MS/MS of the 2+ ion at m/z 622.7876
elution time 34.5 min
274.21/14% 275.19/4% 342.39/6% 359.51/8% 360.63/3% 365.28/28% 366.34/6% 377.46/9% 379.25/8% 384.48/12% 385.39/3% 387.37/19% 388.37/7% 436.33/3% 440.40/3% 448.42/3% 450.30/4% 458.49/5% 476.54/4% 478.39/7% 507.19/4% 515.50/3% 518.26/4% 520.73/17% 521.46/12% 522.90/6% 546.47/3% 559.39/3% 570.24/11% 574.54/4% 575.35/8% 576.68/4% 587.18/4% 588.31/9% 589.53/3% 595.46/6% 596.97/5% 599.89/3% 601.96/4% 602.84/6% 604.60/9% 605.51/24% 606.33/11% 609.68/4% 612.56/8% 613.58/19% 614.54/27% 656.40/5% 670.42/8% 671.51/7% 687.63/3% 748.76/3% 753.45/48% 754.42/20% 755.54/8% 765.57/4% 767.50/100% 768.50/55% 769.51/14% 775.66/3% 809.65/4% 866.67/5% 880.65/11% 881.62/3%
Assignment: GFC[+57.0215]LPPHC[+71.0371]SR (confidence 0.40)
Measured neutral mass: 1243.561 Da
Annotated peaks: 767.50 y6, 768.50 y6+i, 365.28 b3, 384.48 y6(2+), 880.65 y7, 575.35 b5, 670.42 y5, 478.39 b4, 366.34 b3+i, 450.30 a4, 436.33 y3, 881.62 y7+i

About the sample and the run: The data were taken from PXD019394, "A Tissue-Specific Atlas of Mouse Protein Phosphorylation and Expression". The sample is from Mus musculus. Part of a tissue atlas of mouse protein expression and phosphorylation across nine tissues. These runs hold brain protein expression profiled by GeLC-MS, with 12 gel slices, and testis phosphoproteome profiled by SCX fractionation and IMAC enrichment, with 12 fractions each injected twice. Recorded for this sample: run type: fraction series; material: brain; extract: whole proteome, in-gel tryptic digest; fraction: 8. Protein digestion was performed with trypsin. Instrument: LTQ Orbitrap, CID. Low-resolution MS/MS; allow 0.5 m/z on fragment masses.